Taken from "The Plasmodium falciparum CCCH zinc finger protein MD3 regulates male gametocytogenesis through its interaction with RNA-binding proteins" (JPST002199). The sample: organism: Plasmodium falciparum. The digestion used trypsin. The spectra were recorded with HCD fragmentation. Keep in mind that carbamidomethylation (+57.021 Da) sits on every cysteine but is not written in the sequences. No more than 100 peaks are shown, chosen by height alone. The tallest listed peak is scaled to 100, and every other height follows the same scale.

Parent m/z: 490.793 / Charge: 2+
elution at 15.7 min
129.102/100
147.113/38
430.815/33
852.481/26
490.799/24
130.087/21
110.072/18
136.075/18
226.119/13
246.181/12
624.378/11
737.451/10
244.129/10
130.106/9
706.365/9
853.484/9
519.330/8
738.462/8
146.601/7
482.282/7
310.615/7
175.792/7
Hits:
  KDLSKYVK	0.99
PTMs: none
Theoretical neutral mass: 979.5702 Da
Matched intensity: 69%
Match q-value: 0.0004
Precursor neutral mass: 979.571 Da
Stretches of unproven order: L3-Y6
What each peak is: y1 (147.113), y2 (246.181), y6 (737.451), y7 (852.481), b2 (244.129), y1-H2O (129.102), y1-NH3 (130.087), y4-H2O (519.330), b2-H2O (226.119), precursor-NH3++ (482.282), imm Y (136.075), y1-H2O 13C (130.106), y7 13C (853.484)